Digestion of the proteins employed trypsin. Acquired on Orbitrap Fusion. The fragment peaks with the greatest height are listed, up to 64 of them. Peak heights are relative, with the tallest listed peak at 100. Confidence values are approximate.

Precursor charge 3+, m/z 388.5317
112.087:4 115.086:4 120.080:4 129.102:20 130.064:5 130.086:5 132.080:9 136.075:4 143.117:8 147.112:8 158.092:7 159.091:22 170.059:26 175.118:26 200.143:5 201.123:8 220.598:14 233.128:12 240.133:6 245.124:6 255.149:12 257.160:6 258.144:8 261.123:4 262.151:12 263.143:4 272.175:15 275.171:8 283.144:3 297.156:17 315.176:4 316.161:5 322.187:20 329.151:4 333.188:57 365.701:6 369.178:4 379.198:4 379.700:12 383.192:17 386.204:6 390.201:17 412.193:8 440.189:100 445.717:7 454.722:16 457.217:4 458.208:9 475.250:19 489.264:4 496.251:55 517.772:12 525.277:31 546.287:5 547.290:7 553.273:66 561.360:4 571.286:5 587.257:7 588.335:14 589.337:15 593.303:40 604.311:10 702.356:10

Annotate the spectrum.
175.118 is y1 +R, 262.151 is y2 +S, 333.188 is y3 +A, 496.251 is y4 +Y, 593.303 is y5 +P, 297.156 is y5++, 489.264 is y8++ +DRI, 517.772 is y9++ +G, 571.286 is b5, 158.092 is y1-NH3, 245.124 is y2-NH3, 315.176 is y3-H2O, 316.161 is y3-NH3, 440.189 is b4-H2O, 220.598 is b4-H2O++, 553.273 is b5-H2O, 233.128 is int PY-CO, 261.123 is int PY, 112.087 is R-NH3 immonium, 136.075 is Y immonium

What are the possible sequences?
EGDRIPYASR
Assignment confidence: 0.99

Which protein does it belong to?
CDP-6-deoxy-D-xylo-4-hexulose-3-dehydrase (ABID13_002899, A0ABV2FZI1, Enterocloster citroniae), residues 34 to 43; number of other genes with the same peptide: 3.

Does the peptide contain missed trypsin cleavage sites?
After R4; 1 in total.